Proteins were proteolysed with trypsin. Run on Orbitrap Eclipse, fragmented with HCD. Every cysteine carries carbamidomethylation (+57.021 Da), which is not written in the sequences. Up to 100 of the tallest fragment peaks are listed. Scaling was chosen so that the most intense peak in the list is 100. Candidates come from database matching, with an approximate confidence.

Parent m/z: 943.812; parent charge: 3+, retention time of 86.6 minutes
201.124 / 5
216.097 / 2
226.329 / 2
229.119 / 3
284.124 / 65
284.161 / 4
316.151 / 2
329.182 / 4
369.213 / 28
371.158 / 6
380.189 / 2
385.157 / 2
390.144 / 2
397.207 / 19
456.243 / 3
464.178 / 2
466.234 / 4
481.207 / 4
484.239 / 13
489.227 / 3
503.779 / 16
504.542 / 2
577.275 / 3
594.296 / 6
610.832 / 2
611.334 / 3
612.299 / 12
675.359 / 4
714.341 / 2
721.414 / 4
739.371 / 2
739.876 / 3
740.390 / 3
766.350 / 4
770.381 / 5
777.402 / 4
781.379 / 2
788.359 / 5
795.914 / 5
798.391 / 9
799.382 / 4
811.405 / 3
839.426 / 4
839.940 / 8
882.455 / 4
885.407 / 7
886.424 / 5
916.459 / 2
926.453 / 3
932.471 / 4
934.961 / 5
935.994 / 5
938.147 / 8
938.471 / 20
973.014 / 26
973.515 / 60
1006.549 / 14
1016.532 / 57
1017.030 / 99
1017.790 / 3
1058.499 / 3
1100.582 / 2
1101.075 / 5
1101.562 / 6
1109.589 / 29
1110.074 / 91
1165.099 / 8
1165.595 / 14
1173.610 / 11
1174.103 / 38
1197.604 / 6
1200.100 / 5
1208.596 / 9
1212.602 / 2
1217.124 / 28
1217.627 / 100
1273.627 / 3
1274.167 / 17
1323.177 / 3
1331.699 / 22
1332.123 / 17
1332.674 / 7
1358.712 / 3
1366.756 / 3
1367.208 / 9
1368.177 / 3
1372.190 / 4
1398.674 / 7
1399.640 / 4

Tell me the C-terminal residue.
Arginine, written R.

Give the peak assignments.
b3 284.124, internal DIS 316.151, internal ISQ 329.182, a4 369.213, b4 397.207, a5 456.243, b5-H2O 466.234, b5 484.239, y8^2+ 503.779, b6-H2O 594.296, y10^2+ 610.832, b6 612.299, y11^2+ 675.359, y6 721.414, y12^2+ 739.371, y12^2+ isotope 739.876, a7 770.381, y13^2+ 795.914, b7 798.391, y14^2+ 839.426, b8 885.407, y16-NH3^2+ 935.994, parent-NH3^3+ 938.147, y17^2+ 973.014, y17^2+ isotope 973.515, y8 1006.549, y18^2+ 1016.532, y18^2+ isotope 1017.030, y19-H2O^2+ 1100.582, y19-NH3^2+ 1101.075, y19^2+ 1109.589, y20-NH3^2+ 1165.099, y20-NH3^2+ isotope 1165.595, y20^2+ 1173.610, y21-NH3^2+ 1208.596, y21^2+ 1217.124, y11-H2O 1331.699, y11-NH3 1332.674

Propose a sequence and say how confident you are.
PADISQWSGPLSLQEVDERPQHALR (confidence 0.99)